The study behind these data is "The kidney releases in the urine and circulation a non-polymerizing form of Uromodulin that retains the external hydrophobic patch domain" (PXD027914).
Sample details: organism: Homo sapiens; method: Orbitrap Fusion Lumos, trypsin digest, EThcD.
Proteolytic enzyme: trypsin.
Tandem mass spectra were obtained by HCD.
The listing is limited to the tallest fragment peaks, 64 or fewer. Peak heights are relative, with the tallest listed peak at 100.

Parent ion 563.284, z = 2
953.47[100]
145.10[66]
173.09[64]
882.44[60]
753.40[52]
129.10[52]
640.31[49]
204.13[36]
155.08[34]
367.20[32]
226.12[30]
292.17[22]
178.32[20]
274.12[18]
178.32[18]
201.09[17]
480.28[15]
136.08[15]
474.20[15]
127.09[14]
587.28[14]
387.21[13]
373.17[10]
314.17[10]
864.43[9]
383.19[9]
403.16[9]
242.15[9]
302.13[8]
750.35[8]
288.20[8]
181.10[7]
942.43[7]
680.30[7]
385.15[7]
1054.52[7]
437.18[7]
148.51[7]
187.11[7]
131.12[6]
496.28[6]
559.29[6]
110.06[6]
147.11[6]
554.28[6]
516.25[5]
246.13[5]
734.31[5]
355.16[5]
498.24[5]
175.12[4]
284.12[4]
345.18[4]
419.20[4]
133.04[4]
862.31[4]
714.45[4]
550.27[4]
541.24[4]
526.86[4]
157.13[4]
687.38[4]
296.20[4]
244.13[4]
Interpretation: ATAELC(+57.02)IYKG
Confidence in the match: very high, 99%
Modifications: carbamidomethylation on C6
Molecular formula: C49H80N12O16S
Intensity explained: 75%
Bond coverage: 8 of 9
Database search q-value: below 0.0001
Precursor neutral mass: 1124.553 Da
Annotation: 204.13 y2, 367.20 y3, 480.28 y4, 640.31 y5, 753.40 y6, 882.44 y7, 953.47 y8, 1054.52 y9, 173.09 b2, 244.13 b3, 373.17 b4, 187.11 y2-NH3, 864.43 y7-H2O, 155.08 b2-H2O, 226.12 b3-H2O, 355.16 b4-H2O, 145.10 a2, 345.18 a4, 554.28 p-H2O^2, 201.09 int(AE), 246.13 int(LC(+57.02)-CO), 274.12 int(LC(+57.02)), 284.12 int(TAE-H2O), 292.17 int(YK), 302.13 int(TAE), 314.17 int(AEL), 385.15 int(ELC(+57.02)-H2O), 387.21 int(LC(+57.02)I), 403.16 int(ELC(+57.02)), 437.18 int(C(+57.02)IY), 474.20 int(AELC(+57.02)), 516.25 int(ELC(+57.02)I), 550.27 int(LC(+57.02)IY), 133.04 imm C(cam), 136.08 imm Y